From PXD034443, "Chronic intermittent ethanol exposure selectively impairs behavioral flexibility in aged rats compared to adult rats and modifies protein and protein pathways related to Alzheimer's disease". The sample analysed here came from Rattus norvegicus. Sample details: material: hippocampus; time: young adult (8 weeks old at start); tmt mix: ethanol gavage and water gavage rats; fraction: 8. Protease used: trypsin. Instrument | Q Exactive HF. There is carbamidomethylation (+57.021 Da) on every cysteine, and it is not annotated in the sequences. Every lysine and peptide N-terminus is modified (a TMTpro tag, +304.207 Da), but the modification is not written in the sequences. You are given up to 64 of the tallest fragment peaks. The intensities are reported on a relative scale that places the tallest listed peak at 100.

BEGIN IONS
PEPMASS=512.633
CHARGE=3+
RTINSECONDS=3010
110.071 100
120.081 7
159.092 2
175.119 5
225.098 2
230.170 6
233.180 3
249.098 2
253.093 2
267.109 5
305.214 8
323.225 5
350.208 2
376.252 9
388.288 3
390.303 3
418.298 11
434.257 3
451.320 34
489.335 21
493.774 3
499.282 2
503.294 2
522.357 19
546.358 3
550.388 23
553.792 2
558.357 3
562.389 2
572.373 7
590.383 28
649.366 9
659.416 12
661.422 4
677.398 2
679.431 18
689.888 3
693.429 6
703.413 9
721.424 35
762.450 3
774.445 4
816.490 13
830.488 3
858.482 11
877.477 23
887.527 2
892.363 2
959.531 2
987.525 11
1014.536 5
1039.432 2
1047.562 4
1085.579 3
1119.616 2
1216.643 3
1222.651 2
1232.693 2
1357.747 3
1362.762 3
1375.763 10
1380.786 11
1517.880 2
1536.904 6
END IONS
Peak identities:
y1 +K 451.32
y2 +A 522.36
y3 +H 659.42
y4 +D 774.45
y5 +L 887.53
y6 +C 1047.56
b1 +A 376.25
b2 +I 489.34
b3 +C 649.37
b4 +L 762.45
b5 +D 877.48
b6 +H 1014.54
b7 +A 1085.58
internal DH-CO 225.10
internal DH 253.09
imm. H 110.07
cleaved tag 305.21
Potential peptides: {"AICLDHAK": 0.99}
Mods: only the fixed ones | Elemental formula: C55[13C]14H116N14[15N]4O18S | Calculated mass: 1534.8787 Da | Matched intensity: 47% | Bond coverage: 7 of 7 | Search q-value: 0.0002 | Precursor neutral mass: 1534.877 Da | Stretches of unproven order: none